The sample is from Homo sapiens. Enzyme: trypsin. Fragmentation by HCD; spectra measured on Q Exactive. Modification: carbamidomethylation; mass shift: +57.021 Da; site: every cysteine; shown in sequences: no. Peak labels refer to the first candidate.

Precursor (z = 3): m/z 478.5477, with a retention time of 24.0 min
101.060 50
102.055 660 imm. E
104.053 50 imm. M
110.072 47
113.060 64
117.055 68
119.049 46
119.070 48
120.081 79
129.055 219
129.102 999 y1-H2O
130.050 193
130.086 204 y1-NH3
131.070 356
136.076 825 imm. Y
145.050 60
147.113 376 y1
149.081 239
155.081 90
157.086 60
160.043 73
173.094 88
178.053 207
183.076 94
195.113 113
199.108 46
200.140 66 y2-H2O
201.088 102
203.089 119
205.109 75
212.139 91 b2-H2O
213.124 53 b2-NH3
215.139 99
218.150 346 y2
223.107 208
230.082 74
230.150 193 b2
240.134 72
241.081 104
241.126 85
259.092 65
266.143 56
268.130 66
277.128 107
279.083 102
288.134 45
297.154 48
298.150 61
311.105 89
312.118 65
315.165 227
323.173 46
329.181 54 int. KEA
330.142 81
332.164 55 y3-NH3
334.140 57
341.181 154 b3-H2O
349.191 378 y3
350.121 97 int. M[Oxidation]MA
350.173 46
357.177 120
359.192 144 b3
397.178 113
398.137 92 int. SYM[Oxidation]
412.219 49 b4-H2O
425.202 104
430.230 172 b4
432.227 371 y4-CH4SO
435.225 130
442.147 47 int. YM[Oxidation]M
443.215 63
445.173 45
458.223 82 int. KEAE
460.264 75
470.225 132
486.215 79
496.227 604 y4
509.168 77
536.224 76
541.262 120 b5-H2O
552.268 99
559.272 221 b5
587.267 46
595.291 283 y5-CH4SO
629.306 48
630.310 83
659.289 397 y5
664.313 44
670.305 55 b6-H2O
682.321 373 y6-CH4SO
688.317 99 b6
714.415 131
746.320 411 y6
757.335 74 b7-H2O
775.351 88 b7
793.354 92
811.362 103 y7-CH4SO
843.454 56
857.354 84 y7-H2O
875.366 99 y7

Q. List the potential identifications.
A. TKEAEESYM[Oxidation]MAK
Certainty: 95%